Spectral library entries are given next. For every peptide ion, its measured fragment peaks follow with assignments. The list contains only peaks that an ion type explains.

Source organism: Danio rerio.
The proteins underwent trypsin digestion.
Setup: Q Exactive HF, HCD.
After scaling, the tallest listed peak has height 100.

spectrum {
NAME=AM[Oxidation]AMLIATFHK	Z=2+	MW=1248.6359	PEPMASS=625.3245
| mz | int | assignment |
| ---: | ---: | ---: |
| 110.0722 | 52.7 | imm. H |
| 120.0814 | 50.7 | imm. F |
| 129.1028 | 91.2 | y1-18 |
| 130.0869 | 49.9 | y1-17 |
| 147.1130 | 96.7 | y1 |
| 155.0818 | 27.4 | b2-64 |
| 219.0801 | 100.0 | b2 |
| 226.1191 | 22.0 | b3-64 |
| 284.1717 | 29.5 | y2 |
| 290.1168 | 65.1 | b3 |
| 532.2895 | 22.3 | y4 |
| 603.3242 | 61.6 | y5 |
| 716.4110 | 56.2 | y6 |
| 829.4951 | 60.1 | y7 |
| 960.5333 | 34.3 | y8 |
| 1031.5743 | 97.2 | y9 |
}
Match probability: 0.99

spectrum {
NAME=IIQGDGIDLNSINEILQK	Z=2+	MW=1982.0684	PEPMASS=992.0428
| mz | int | assignment |
| ---: | ---: | ---: |
| 129.1024 | 22.5 | y1-18 |
| 130.0867 | 14.2 | y1-17 |
| 147.1130 | 31.2 | y1 |
| 186.0873 | 10.7 | QG internal |
| 199.1809 | 66.3 | a2 |
| 227.1762 | 40.7 | b2 |
| 242.1505 | 27.3 | IQ internal |
| 257.1625 | 14.7 | y2-18 |
| 258.1437 | 21.3 | y2-17 |
| 275.1722 | 26.6 | y2 |
| 301.1135 | 24.5 | QGD internal |
| 343.1619 | 10.2 | DLN internal |
| 355.2346 | 29.1 | b3 |
| 388.2560 | 53.6 | y3 |
| 414.2005 | 10.4 | IQGD internal |
| 501.3403 | 22.9 | y4 |
| 556.3099 | 10.0 | a6 |
| 584.3066 | 16.7 | b6 |
| 744.4280 | 39.9 | y6 |
| 812.4158 | 13.4 | b8 |
| 857.5200 | 16.8 | y7 |
| 869.9570 | 33.4 | y16-18^2 |
| 944.5490 | 41.7 | y8 |
| 1058.5874 | 63.9 | y9 |
| 1171.6735 | 35.8 | y10 |
| 1172.6724 | 37.1 | y10+i |
| 1286.7004 | 100.0 | y11 |
| 1399.7693 | 13.0 | y12 |
| 1456.8055 | 32.1 | y13 |
| 1628.8536 | 51.9 | y15 |
}
Match probability: 0.99

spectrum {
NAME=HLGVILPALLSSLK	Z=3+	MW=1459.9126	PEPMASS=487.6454
| mz | int | assignment |
| ---: | ---: | ---: |
| 110.0719 | 47.2 | imm. H |
| 129.1025 | 31.6 | y1-18 |
| 141.1027 | 12.5 | PA-28 internal |
| 147.1133 | 16.7 | y1 |
| 169.0978 | 24.0 | PA internal |
| 173.1296 | 12.1 | LS-28 internal |
| 199.1815 | 28.7 | IL-28 internal |
| 201.1237 | 13.9 | LS internal |
| 223.1538 | 11.9 | a2 |
| 227.1764 | 13.1 | IL internal |
| 251.1514 | 22.9 | b2 |
| 282.1806 | 16.1 | LPA internal |
| 407.2401 | 36.6 | b4 |
| 414.7636 | 37.1 | y8^2 |
| 434.2610 | 13.4 | y4 |
| 492.3309 | 12.4 | a5 |
| 520.3270 | 100.0 | b5 |
| 547.3455 | 20.5 | y5 |
| 605.4130 | 10.0 | a6 |
| 633.4070 | 30.6 | b6 |
| 660.4335 | 28.1 | y6 |
| 731.4615 | 20.4 | y7 |
| 828.5226 | 71.2 | y8 |
}
Match probability: 0.99